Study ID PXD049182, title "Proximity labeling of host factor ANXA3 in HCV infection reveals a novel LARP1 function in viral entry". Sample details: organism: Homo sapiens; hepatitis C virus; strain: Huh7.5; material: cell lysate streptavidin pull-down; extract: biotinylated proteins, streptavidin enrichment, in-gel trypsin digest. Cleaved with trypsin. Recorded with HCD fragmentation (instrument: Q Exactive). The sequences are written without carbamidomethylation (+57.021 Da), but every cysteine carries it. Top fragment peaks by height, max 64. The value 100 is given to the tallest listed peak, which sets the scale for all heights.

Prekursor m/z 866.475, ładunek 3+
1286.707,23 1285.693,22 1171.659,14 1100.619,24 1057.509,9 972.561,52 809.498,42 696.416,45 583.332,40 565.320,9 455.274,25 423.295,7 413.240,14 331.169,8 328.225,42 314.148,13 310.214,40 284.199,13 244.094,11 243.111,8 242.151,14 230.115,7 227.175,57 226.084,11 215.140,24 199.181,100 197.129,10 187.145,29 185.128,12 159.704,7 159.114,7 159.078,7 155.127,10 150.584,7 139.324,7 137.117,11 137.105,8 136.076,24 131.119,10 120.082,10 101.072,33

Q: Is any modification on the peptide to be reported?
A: Yep: a heavy SILAC label on K23.

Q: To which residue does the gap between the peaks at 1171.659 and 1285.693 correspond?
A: For a gap of 114.034, the match is asparagine (N), with residue mass 114.043.

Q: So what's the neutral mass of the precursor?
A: 2596.403 Da, found by subtracting 1.00728 from the m/z and multiplying the difference by 3.

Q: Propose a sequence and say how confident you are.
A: IITITGTQDQIQNAQYLLQNSVK(+8), almost certain

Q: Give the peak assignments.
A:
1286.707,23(y11 13C) 1285.693,22(y11) 1171.659,14(y10) 1100.619,24(y9) 1057.509,9(n/a) 972.561,52(y8) 809.498,42(y7) 696.416,45(y6) 583.332,40(y5) 565.320,9(y5-H2O) 455.274,25(y4) 423.295,7(b4-H2O) 413.240,14(n/a) 331.169,8(n/a) 328.225,42(b3) 314.148,13(internal-QNA) 310.214,40(b3-H2O) 284.199,13(n/a) 244.094,11(internal-QD) 243.111,8(internal-QN) 242.151,14(internal-QI) 230.115,7(internal-TQ) 227.175,57(b2) 226.084,11(n/a) 215.140,24(internal-IT) 199.181,100(a2) 197.129,10(internal-IT-H2O) 187.145,29(internal-IT-CO) 185.128,12(n/a) 159.704,7(n/a) 159.114,7(n/a) 159.078,7(internal-TG) 155.127,10(y1) 150.584,7(n/a) 139.324,7(n/a) 137.117,11(y1-H2O) 137.105,8(n/a) 136.076,24(imm. Y) 131.119,10(n/a) 120.082,10(n/a) 101.072,33(imm. Q)

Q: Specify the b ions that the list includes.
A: b2 and b3.

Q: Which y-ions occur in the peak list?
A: y1, y4, y5, y6, y7, y8, y9, y10 and y11.